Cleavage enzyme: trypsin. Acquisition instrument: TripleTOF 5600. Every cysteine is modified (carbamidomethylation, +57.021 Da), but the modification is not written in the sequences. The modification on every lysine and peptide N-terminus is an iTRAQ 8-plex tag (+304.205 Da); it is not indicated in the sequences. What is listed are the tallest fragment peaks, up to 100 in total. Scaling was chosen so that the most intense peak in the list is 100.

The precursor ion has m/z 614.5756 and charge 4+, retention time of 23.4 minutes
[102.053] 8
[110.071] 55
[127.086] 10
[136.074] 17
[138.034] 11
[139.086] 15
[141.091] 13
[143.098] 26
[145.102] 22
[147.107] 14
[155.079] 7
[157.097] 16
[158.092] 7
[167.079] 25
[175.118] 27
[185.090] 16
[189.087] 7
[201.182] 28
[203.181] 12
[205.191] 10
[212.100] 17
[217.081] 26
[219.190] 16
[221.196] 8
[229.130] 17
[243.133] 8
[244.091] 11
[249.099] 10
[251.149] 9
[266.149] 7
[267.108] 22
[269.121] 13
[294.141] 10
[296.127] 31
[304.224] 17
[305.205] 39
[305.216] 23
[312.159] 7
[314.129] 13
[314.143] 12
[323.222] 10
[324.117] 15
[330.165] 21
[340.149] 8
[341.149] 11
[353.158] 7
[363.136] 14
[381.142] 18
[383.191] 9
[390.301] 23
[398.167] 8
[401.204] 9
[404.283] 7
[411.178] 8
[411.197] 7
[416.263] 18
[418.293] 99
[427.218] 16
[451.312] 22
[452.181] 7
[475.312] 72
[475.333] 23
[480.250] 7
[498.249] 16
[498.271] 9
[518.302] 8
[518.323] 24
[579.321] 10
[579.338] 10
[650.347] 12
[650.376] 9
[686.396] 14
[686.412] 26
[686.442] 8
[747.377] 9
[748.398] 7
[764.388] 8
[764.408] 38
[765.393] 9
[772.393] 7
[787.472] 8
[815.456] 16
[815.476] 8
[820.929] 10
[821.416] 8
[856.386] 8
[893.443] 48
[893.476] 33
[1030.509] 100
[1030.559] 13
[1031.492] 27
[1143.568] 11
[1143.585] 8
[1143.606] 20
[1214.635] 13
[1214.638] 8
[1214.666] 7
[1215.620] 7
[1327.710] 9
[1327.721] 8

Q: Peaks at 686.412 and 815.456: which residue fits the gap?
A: The gap amounts to 129.044; the matching residue is glutamate (E) at residue mass 129.043.

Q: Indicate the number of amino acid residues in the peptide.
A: 20 residues long.

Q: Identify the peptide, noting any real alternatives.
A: IGPNEPSELAIHENAYGLAR
Match confidence: 0.99
Not ruled out: none

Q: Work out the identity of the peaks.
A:
102.053: immonium E
110.071: immonium H
136.074: immonium Y
158.092: y1-NH3
175.118: y1
229.130: y2-NH3
330.165: internal SEL
390.301: a1
398.167: internal GPNE
401.204: internal SELA
416.263: y4
418.293: b1
427.218: internal PSEL
475.312: b2
579.321: y5
686.412: b4
747.377: y7-NH3
764.408: y7
772.393: y14++
815.456: b5
820.929: y15++
893.443: y8
1030.509: y9
1143.585: y10
1214.635: y11
1327.710: y12